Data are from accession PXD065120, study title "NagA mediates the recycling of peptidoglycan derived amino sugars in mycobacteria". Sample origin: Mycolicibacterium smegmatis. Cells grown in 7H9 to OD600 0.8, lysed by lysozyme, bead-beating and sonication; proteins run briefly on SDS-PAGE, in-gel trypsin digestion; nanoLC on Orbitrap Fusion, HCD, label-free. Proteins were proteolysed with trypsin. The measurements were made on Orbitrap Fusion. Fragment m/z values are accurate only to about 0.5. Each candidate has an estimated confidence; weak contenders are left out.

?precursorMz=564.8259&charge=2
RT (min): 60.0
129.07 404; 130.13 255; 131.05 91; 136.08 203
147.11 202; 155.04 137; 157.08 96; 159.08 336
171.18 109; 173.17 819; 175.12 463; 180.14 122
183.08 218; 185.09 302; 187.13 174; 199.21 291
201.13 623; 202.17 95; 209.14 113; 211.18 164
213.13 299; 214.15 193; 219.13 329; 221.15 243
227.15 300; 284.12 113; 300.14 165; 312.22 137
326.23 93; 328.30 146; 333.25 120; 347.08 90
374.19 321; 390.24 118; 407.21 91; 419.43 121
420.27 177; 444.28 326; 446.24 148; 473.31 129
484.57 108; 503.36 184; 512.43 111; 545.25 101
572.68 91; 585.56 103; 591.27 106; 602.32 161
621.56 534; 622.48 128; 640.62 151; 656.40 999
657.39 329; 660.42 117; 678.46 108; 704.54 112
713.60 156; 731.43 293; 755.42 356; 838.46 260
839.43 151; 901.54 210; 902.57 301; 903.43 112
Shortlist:
* LLM[+15.9949]VPDAVVR: high
PTMs: oxidation on M3 | Chemical formula: C50H89N13O14S | Precursor mass error: -0.0 ppm | Intensity explained: 29% | Cleavages seen: 5 of 9 | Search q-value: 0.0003
Peak identities: y(6) at 656.40, y(1) at 175.12, y(7) at 755.42, y(6) M+1 at 657.39, y(4) at 444.28, b(3) at 374.19, y(8) at 902.57, b(2) at 227.15, a(2) at 199.21, b(4) at 473.31, b(2)-H2O at 209.14, y(8) M+1 at 903.43, y(1)-H2O at 157.08